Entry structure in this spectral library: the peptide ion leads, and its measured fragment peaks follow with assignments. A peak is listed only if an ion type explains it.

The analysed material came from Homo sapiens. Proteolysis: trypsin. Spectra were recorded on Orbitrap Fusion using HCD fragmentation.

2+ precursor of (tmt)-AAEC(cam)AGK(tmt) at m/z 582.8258
(230.170, 100.00%) cleaved tag
(273.213, 23.91%) a1
(301.207, 32.44%) b1
(344.249, 7.68%) a2
(361.115, 3.92%) AEC(cam) internal
(372.244, 23.82%) b2
(376.276, 13.20%) y1
(433.296, 22.41%) y2
(473.291, 9.34%) a3
(501.289, 23.07%) b3
(504.333, 17.93%) y3
(633.321, 11.05%) a4
(661.314, 13.54%) b4
(664.363, 25.40%) y4
(732.359, 12.96%) b5
(789.381, 6.85%) b6
(793.403, 12.96%) y5
(864.446, 26.45%) y6
Confidence: confident, 99%

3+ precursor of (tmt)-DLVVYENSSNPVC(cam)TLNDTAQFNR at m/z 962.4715
(120.081, 3.92%) imm. F
(133.043, 6.28%) imm. C(cam)
(136.075, 38.06%) imm. Y
(169.133, 34.91%) PV-CO internal
(175.118, 17.15%) y1
(197.128, 13.57%) PV internal
(202.082, 8.14%) NS internal
(230.170, 15.16%) cleaved tag
(234.090, 4.43%) C(cam)T-CO internal
(262.085, 4.88%) C(cam)T internal
(272.135, 5.47%) y2-NH3
(289.161, 9.17%) y2
(293.113, 8.56%) YE internal
(311.171, 3.67%) NPV internal
(345.197, 15.41%) b1
(357.158, 12.02%) PVC(cam) internal
(407.153, 5.08%) YEN internal
(419.201, 4.47%) y3-NH3
(430.284, 5.97%) a2
(436.229, 12.05%) y3
(458.205, 3.52%) PVC(cam)T internal
(458.280, 27.56%) b2
(529.352, 8.37%) a3
(557.348, 74.85%) b3
(564.287, 10.51%) y4
(628.423, 5.83%) a4
(635.325, 12.34%) y5
(656.417, 100.00%) b4
(736.372, 35.47%) y6
(791.489, 4.84%) a5
(819.481, 42.14%) b5
(851.399, 13.32%) y7
(965.440, 29.59%) y8
(1062.564, 16.71%) b7
(1078.526, 18.04%) y9
(1149.599, 7.59%) b8
(1179.572, 22.18%) y10
(1218.618, 7.68%) b9-H2O
(1236.624, 5.97%) b9
(1332.650, 5.03%) b10-H2O
(1333.652, 6.11%) b10-NH3
(1339.605, 39.23%) y11
(1350.673, 15.45%) b10
(1438.675, 7.30%) y12
(1535.727, 20.65%) y13
Confidence: confident, 99%

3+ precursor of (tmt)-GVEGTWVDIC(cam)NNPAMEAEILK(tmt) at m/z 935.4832
(133.043, 13.64%) imm. C(cam)
(141.102, 11.45%) PA-CO internal
(159.076, 4.32%) GT internal
(159.091, 27.73%) imm. W
(169.097, 26.90%) PA internal
(230.169, 25.81%) cleaved tag
(261.090, 9.08%) ME internal
(275.081, 10.28%) C(cam)N internal
(287.193, 4.50%) b1
(300.138, 5.85%) PAM internal
(330.129, 4.35%) EAE internal
(332.127, 7.13%) AME internal
(358.268, 5.72%) a2
(376.275, 65.09%) y1
(386.259, 12.74%) b2
(389.126, 7.69%) C(cam)NN internal
(401.183, 9.06%) WVD internal
(429.179, 8.67%) PAME internal
(489.358, 60.89%) y2
(500.217, 4.75%) PAMEA internal
(515.302, 12.19%) b3
(572.324, 8.67%) b4
(602.443, 36.35%) y3
(629.257, 6.92%) PAMEAE internal
(645.380, 4.80%) a5
(655.358, 9.53%) b5-H2O
(673.370, 47.12%) b5
(713.471, 4.22%) y4-H2O
(731.489, 25.42%) y4
(802.523, 34.18%) y5
(831.454, 10.65%) a6
(841.433, 6.98%) b6-H2O
(859.451, 48.68%) b6
(931.565, 29.64%) y6
(958.516, 26.32%) b7
(1062.601, 21.50%) y7
(1073.544, 100.00%) b8
(1133.648, 7.57%) y8
(1186.631, 28.44%) b9
(1230.690, 23.45%) y9
(1346.662, 7.31%) b10
(1460.701, 11.39%) b11
(1574.744, 7.76%) b12
Confidence: confident, 99%

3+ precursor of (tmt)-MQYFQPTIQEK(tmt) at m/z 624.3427
(120.081, 100.00%) imm. F
(136.075, 40.04%) imm. Y
(171.113, 16.46%) PT-CO internal
(181.097, 21.22%) PT-H2O internal
(199.107, 17.03%) PT internal
(230.170, 75.49%) cleaved tag
(276.133, 4.31%) FQ internal
(308.189, 9.66%) y3-H2O^2
(361.211, 19.23%) b1
(376.275, 66.89%) y1
(461.275, 6.24%) a2
(487.307, 6.11%) y2-H2O
(489.270, 70.80%) b2
(505.318, 41.53%) y2
(615.363, 5.91%) y3-H2O
(616.349, 17.25%) y3-NH3
(633.376, 58.25%) y3
(652.331, 88.57%) b3
(746.464, 18.88%) y4
(771.406, 17.14%) a4
(799.400, 42.90%) b4
(847.504, 7.95%) y5
(899.467, 11.84%) a5
(927.456, 32.06%) b5
(944.560, 18.91%) y6
Confidence: confident, 99%

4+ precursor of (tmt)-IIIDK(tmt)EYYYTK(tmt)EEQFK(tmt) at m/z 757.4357
(136.075, 7.11%) imm. Y
(230.170, 100.00%) cleaved tag
(315.258, 16.35%) a1
(343.253, 26.57%) b1
(376.275, 19.51%) y1
(456.337, 15.61%) b2
(521.352, 4.71%) b5^2
(523.342, 12.36%) y2
(569.423, 7.00%) b3
(585.877, 10.33%) b6^2
(633.870, 4.91%) y6^2
(634.375, 5.62%) y3-NH3
(651.403, 9.65%) y3
(667.411, 8.80%) b7^2
(684.448, 27.50%) b4
(748.937, 7.81%) b8^2
(765.931, 5.60%) y8^2
(780.445, 10.50%) y4
(781.765, 17.49%) y12^3
(847.462, 7.31%) y9^2
(857.808, 5.15%) y14^3
(895.497, 6.06%) y15^3
(909.484, 9.31%) y5
(928.992, 6.02%) y10^2
(993.526, 5.15%) y11^2
Confidence: confident, 99%